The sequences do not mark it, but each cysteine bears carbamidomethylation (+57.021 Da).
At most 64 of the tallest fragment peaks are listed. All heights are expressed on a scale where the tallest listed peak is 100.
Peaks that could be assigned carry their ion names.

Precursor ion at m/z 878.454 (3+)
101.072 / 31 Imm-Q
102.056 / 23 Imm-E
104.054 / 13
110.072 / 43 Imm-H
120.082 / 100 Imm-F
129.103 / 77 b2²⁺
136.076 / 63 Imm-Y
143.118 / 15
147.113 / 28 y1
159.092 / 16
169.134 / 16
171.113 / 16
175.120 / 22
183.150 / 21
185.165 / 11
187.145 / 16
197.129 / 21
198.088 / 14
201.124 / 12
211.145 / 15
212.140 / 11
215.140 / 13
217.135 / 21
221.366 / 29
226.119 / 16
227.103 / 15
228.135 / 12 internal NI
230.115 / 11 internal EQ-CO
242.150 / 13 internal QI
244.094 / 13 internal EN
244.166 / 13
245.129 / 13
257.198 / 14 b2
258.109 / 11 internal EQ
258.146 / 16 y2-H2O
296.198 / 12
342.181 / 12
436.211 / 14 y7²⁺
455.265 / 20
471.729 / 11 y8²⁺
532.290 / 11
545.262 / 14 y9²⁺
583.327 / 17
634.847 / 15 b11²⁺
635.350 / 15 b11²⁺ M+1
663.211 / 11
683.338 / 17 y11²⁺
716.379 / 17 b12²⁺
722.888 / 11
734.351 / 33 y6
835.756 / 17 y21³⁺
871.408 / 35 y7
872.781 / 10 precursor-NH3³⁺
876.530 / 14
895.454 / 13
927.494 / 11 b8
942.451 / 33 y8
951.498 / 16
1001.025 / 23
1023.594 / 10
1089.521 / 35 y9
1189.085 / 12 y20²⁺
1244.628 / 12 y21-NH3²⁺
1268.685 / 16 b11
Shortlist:
  KKGENIEQILDYLFAHGQLCEK (prob. 0.90)
Modifications: only the fixed ones; Molecular formula: C117H185N31O36S; Monoisotopic mass: 2632.3319 Da; Backbone bonds with an ion: 10 of 21; Protein match: Ubiquitin-associated protein 1 (UBAP1, Q9NZ09); Location: 415-436

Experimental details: Taxon: Homo sapiens. Sample details: material: kidney tissue; method: LC-MS/MS, Q Exactive HF. Proteolytic enzyme: trypsin. Spectra were acquired by HCD fragmentation.